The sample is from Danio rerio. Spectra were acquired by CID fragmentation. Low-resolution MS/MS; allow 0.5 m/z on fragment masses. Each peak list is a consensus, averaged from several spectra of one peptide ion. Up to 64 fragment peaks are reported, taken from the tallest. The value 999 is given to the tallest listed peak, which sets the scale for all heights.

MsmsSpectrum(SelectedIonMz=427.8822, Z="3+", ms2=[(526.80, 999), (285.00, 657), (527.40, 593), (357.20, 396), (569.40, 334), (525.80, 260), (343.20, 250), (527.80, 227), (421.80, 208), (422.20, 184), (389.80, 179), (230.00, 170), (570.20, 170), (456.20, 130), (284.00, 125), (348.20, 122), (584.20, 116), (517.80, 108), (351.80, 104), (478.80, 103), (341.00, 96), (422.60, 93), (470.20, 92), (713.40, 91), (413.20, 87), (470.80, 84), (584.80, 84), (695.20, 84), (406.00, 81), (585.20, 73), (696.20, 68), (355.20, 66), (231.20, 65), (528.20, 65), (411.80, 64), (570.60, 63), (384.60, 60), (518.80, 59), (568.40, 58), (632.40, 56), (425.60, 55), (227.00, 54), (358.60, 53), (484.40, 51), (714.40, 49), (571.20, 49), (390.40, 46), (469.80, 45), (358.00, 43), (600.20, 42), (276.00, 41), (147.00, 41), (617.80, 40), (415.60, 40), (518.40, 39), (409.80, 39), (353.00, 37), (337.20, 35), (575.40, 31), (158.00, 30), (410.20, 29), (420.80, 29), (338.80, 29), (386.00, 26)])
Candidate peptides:
1) GGDPEKEPEPVK | 99%
Mods: none
Chemical formula: C55H88N14O21
Intensity explained: 41%
Stretches of unproven order: G1-D3, P4-E5, K6-E7, P10-V11
Assignments: y(1) +K 147.00, y(3) +PV 343.20, y(5) +PE 569.40, y(9)^2 526.80, y(9)^3 351.80, b(3) +GGD 230.00, b(5) +PE 456.20, b(7) +KE 713.40, b(7)^2 357.20, b(8)^2 +P 406.00, b(9)^2 +E 470.20, b(11)^2 +PV 568.40, b(7)-H2O^2 348.20, b(6) or y(10)^2 584.20, precursor-H2O^3 422.20, b(7) M+1 714.40